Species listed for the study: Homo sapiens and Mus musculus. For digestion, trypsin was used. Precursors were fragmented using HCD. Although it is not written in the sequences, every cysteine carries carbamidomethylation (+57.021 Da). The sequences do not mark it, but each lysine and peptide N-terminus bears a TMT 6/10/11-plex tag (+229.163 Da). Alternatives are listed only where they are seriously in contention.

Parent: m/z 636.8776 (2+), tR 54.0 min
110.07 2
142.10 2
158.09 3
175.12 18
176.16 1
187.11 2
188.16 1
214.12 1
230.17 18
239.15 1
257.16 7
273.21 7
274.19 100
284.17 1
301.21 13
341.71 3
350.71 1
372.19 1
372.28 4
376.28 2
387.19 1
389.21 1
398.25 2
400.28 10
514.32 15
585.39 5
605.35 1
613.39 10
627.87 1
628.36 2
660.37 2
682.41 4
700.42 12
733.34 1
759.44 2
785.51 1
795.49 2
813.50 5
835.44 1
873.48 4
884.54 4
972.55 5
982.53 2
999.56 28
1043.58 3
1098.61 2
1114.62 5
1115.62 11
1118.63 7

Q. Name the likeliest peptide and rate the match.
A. AVNVSLADVR
Match probability: 0.99
Alternatives: n/a

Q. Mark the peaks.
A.
- y1, 175.12
- y2, 274.19
- y3, 389.21
- y6, 660.37
- y7, 759.44
- y8, 873.48
- y9, 972.55
- b1, 301.21
- b2, 400.28
- b3, 514.32
- b4, 613.39
- b5, 700.42
- b6, 813.50
- b7, 884.54
- b8, 999.56
- y1-NH3, 158.09
- y2-NH3, 257.16
- y3-NH3, 372.19
- b5-H2O, 682.41
- b6-H2O, 795.49
- b8-NH3, 982.53
- a1, 273.21
- a2, 372.28
- a4, 585.39
- a6, 785.51
- parent-H2O(2+), 627.87
- parent-NH3(2+), 628.36
- int VS, 187.11
- int VN, 214.12
- int SLAD, 387.19
- whole tag, 230.17

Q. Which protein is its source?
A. Pleckstrin homology domain containing, family A member 5 (Plekha5, E9Q6H8, Mus musculus), residues 385 to 394.